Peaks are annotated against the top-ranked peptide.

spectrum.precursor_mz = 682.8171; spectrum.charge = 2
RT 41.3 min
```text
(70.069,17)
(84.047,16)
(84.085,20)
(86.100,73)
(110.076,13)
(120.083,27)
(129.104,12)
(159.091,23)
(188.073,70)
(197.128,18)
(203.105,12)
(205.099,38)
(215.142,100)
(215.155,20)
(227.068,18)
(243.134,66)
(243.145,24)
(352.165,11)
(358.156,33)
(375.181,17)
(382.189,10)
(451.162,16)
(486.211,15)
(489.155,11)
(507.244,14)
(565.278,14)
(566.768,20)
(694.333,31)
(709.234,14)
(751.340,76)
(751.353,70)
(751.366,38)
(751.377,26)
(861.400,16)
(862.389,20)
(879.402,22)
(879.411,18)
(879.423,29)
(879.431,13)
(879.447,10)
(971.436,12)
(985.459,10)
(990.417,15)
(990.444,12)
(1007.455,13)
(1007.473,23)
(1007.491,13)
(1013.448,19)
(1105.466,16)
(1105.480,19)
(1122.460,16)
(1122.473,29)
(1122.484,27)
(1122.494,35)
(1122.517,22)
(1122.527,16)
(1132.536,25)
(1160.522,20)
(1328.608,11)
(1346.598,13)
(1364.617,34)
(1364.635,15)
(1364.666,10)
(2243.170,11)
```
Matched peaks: y1 +W at 205.10, y2 +F at 352.17, y5 +GRE at 694.33, y6 +G at 751.35, y7 +Q at 879.41, y8 +Q at 1007.47, y9 +D at 1122.49, b2 +LE at 243.13, b3 +D at 358.16, b4 +Q at 486.21, b9 at 1013.45, b9²⁺ at 507.24, b10 +F at 1160.52, y7-H2O at 861.40, y7-NH3 at 862.39, y8-NH3 at 990.44, y9-NH3 at 1105.47, a2 at 215.14, a10 at 1132.54, prec at 1364.62, immonium F at 120.08, immonium W at 159.09
Candidate peptides:
1. LEDQQGGREFW: confident, 99%
Elemental formula: C60H85N17O20; Calculated monoisotopic mass: 1363.6157 Da; Intensity explained: 43%; Backbone bonds with an ion: 7 of 10; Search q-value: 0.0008; Neutral mass: 1363.620 Da; Residues whose order the peaks leave open: L1-E2, G7-E9

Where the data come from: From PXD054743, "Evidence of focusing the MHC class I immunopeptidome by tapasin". The sample comes from Homo sapiens. Experimental condition: strain: LCL 721.220; material: B-lymphoblast cell line; genotype: HLA-B*44:02 with tapasin; extract: MHC class I immunoaffinity purified peptides, acid eluted; fraction: 8. The peptides were measured without protease digestion. Recorded on TripleTOF 5600.